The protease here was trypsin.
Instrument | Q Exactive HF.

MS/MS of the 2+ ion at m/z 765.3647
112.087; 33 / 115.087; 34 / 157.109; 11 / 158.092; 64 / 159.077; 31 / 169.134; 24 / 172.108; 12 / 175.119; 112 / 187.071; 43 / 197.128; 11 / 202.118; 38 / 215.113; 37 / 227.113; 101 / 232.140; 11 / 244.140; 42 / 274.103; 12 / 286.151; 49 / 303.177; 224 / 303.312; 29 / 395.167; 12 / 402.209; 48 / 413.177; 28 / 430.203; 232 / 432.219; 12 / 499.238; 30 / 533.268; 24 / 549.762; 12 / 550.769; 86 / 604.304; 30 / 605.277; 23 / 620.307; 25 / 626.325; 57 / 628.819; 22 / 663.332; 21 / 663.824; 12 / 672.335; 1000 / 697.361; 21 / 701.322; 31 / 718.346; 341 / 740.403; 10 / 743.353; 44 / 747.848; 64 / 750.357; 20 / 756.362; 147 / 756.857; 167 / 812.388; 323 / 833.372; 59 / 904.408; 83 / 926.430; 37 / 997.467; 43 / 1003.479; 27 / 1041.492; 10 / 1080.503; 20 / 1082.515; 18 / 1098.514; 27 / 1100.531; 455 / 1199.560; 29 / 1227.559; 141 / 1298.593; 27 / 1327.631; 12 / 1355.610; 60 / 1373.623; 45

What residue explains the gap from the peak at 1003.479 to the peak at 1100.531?
A gap of 97.052 fits proline (P), residue mass 97.053.

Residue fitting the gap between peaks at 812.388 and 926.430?
Spacing 114.042 -> asparagine (N), residue mass 114.043.

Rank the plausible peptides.
GESRPVADNATEAGR
Probability: 0.90

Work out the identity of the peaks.
mz,ion
175.119,y1
232.140,y2
303.177,y3
432.219,y4
533.268,y5
604.304,y6
718.346,y7
833.372,y8
904.408,y9
1003.479,y10
1100.531,y11
550.769,y11^2
628.819,y12^2
672.335,y13^2
187.071,b2
274.103,b3
430.203,b4
626.325,b6
697.361,b7
812.388,b8
926.430,b9
997.467,b10
499.238,b10^2
1098.514,b11
549.762,b11^2
1227.559,b12
1298.593,b13
1355.610,b14
157.109,y1-18
158.092,y1-17
215.113,y2-17
286.151,y3-17
701.322,y7-17
1082.515,y11-18
620.307,y12-17^2
663.332,y13-18^2
663.824,y13-17^2
413.177,b4-17
1080.503,b11-18
605.277,b12-18^2
159.077,a2
402.209,a4
1199.560,a12
756.362,p-18^2
756.857,p-17^2
169.134,internal-PV-28
197.128,internal-PV
244.140,internal-SR
112.087,imm. R-17

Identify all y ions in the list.
y1, y2, y3, y4, y5, y6, y7, y8, y9, y10, y11, y12 and y13.

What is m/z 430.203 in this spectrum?
m/z 430.203 is labelled b4, which refers to the first 4 residues (GESR), charge 1+.